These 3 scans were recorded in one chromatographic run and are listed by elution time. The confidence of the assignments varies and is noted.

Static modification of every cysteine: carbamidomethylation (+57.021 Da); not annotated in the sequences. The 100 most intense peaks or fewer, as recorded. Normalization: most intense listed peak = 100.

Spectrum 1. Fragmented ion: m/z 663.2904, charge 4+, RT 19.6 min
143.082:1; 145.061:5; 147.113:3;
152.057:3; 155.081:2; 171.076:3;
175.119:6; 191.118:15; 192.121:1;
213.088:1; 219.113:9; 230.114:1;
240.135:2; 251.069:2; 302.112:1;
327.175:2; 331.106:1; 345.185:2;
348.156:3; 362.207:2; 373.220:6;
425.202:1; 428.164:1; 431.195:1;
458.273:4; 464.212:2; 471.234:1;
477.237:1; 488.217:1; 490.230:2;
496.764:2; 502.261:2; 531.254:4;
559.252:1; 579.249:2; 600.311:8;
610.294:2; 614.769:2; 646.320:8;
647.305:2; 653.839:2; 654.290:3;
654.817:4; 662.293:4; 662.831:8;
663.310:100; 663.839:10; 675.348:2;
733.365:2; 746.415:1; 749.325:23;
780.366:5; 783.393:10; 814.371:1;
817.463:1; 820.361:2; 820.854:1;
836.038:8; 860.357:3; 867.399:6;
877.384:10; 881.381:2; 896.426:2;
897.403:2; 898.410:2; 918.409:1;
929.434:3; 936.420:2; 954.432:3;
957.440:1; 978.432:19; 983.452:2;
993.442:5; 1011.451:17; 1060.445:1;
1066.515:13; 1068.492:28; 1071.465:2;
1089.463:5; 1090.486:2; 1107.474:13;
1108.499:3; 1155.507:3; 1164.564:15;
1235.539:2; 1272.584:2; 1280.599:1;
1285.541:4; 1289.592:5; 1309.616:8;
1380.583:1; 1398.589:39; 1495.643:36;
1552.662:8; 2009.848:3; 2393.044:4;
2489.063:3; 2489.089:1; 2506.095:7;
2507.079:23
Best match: GSP[Oxidation]GRP[Oxidation]GP[Oxidation]P[Oxidation]GSSGPP[Oxidation]GCP[Oxidation]GDHGMP[Oxidation]GLR
Match probability: 75%
Runners-up: other - 25%
Neutral mass: 2649.132 Da
Interpreted peaks: y1 +R = 175.119; y4 +P[Oxidation]GL = 458.273; y7 +HGM = 783.393; y10 +P[Oxidation]GD = 1068.492; y11^2+ +C = 614.769; y12 +G = 1285.541; y13 +P[Oxidation] = 1398.589; y14 +P = 1495.643; y15 +G = 1552.662; y16^2+ +S = 820.361; y20 = 2009.848; y24 = 2393.044; y25 +P[Oxidation] = 2506.095; y25^3+ = 836.038; b2 +GS = 145.061; b5 +P[Oxidation]GR = 471.234; b9 = 867.399; b11 +GS = 1011.451; b13 +SG = 1155.507; y13-18 = 1380.583; y25-17 = 2489.063; b9-18^2+ = 425.202; b11-18 = 993.442; b14-17 = 1235.539; a3 = 230.114; a11 = 983.452; internal P[Oxidation]G-28 = 143.082; internal GP = 155.081; internal P[Oxidation]G = 171.076; internal P[Oxidation]GC = 331.106; internal PP[Oxidation]GC = 428.164; internal P[Oxidation]GRP[Oxidation]GP[Oxidation] = 610.294

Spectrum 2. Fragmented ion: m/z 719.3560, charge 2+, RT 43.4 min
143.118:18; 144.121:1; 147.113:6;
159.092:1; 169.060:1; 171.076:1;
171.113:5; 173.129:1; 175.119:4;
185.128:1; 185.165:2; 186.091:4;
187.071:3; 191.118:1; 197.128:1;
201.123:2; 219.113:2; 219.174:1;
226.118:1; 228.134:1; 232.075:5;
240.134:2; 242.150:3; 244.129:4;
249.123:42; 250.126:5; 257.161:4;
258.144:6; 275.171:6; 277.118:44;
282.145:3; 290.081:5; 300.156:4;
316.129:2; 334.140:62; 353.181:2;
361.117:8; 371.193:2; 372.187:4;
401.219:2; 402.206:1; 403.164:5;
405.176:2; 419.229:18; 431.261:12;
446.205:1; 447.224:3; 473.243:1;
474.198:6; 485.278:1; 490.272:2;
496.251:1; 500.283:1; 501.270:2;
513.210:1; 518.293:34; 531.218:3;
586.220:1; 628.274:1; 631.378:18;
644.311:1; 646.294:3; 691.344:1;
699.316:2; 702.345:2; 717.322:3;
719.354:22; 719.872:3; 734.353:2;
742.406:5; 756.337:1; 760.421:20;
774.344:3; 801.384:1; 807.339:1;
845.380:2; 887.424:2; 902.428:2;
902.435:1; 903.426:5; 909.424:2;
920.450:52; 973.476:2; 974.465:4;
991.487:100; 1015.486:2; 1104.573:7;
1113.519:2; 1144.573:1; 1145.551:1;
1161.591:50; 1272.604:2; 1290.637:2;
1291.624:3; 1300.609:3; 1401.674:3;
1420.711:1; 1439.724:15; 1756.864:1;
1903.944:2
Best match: FEGIACEISK[Formyl]QK
Match probability: 90%
Precursor mass error: +0.3 ppm | Organism: Homo sapiens | Neutral mass: 1436.697 Da
Interpreted peaks: y1 +K = 147.113; y2 +Q = 275.171; y3 +K[Formyl] = 431.261; y4 +S = 518.293; y5 +I = 631.378; y6 +E = 760.421; y7 +C = 920.450; y8 +A = 991.487; y8^2+ = 496.251; y9 +I = 1104.573; y10 +G = 1161.591; y11 +E = 1290.637; b2 +FE = 277.118; b3 +G = 334.140; b4 +I = 447.224; b7 +ACE = 807.339; y2-18 = 257.161; y2-17 = 258.144; y4-18 = 500.283; y4-17 = 501.270; y6-18 = 742.406; y7-18 = 902.435; y7-17 = 903.426; y8-18 = 973.476; y8-17 = 974.465; y10-17 = 1144.573; b3-18 = 316.129; a2 = 249.123; a4 = 419.229; prec^2+ = 719.354; internal GI-28 = 143.118; internal EG-18 = 169.060; internal GI = 171.113; internal IS-28 = 173.129; internal IA = 185.128; internal EG = 187.071; internal IS = 201.123; internal SK[Formyl]-18 = 226.118; internal AC = 232.075; internal GIA = 242.150; internal SK[Formyl] = 244.129; internal EGI-18 = 282.145; internal CE = 290.081; internal EGI = 300.156; internal ACE = 361.117; internal EGIA = 371.193; internal SK[Formyl]Q = 372.187; internal CEI = 403.164; internal IACE = 474.198; internal GI-28 isotope = 144.121; a2 isotope = 250.126

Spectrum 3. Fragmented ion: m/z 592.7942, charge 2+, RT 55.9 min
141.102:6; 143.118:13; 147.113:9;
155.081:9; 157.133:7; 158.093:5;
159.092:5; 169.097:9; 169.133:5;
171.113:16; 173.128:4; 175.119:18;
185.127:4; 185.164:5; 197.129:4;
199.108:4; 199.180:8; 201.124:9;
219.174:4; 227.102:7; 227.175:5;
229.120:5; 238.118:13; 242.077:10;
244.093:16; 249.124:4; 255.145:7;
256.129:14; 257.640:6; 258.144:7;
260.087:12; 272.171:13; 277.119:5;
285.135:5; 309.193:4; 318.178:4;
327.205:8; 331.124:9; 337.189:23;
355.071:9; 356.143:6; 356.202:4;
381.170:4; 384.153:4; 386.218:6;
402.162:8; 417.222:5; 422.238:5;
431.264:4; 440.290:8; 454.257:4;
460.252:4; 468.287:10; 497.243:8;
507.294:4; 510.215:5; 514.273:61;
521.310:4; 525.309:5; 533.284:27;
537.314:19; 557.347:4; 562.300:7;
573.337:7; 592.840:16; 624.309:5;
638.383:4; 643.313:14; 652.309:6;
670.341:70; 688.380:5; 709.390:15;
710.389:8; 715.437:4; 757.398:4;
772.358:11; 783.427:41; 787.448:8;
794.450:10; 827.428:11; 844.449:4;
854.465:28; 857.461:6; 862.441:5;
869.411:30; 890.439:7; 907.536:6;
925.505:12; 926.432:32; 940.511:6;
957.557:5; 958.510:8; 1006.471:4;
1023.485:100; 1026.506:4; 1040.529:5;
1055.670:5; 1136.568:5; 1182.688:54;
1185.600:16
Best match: GSDAALHFNPR
Match probability: 99%
Precursor mass error: +0.4 ppm | Organism: Homo sapiens | Neutral mass: 1183.574 Da
Interpreted peaks: y1 +R = 175.119; y2 +P = 272.171; y3 +N = 386.218; y4 +F = 533.284; y5 +H = 670.341; y6 +L = 783.427; y7 +A = 854.465; y8 +A = 925.505; y9 +D = 1040.529; b3 +GSD = 260.087; b4 +A = 331.124; b5 +A = 402.162; b7 +LH = 652.309; y1-17 = 158.093; y2-17 = 255.145; y9-17 = 1023.485; b3-18 = 242.077; b5-18 = 384.153; b6-18 = 497.243; a7 = 624.309

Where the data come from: Sampled organism(s): Homo sapiens. The study compares the glomerular proteome of two forms of C3 glomerulopathy, dense deposit disease and C3 glomerulonephritis, to explain why deposits appear dense only in dense deposit disease. Glomeruli were laser-microdissected from kidney biopsies of patient cases and controls and analysed by label-free LC-MS/MS. Sample conditions: material: laser-microdissected glomeruli (FFPE kidney biopsy); clinical group: dense deposit disease. The peptides result from digestion with trypsin.